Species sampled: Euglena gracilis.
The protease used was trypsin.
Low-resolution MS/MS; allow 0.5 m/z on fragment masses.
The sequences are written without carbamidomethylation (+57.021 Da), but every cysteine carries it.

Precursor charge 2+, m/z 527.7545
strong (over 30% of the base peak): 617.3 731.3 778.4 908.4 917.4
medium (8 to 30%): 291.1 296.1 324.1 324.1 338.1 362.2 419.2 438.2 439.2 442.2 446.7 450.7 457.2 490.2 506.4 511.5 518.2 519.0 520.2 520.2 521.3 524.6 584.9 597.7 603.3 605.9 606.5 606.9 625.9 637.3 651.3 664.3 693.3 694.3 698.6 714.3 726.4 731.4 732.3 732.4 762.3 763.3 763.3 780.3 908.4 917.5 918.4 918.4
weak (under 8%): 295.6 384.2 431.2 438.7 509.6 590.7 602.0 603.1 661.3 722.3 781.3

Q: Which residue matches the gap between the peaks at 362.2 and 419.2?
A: Between the peaks lies a gap of 57.0, matching glycine (G), for which the residue mass is 57.0.

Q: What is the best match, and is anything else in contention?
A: HWNPTGSQK
Probability: 99%

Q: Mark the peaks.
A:
296.1,a2
324.1,b2
362.2,y3
419.2,y4
438.2,b3
518.2,b4-NH3
520.2,y5
617.3,y6
693.3,b6
714.3,y7-NH3
731.3,y7
762.3,b7-H2O
763.3,b7-NH3
780.3,b7
781.3,b7 13C
908.4,b8
917.4,y8

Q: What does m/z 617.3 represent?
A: The peak at m/z 617.3 belongs to y6, i.e. the last 6 residues (PTGSQK), charge 1+.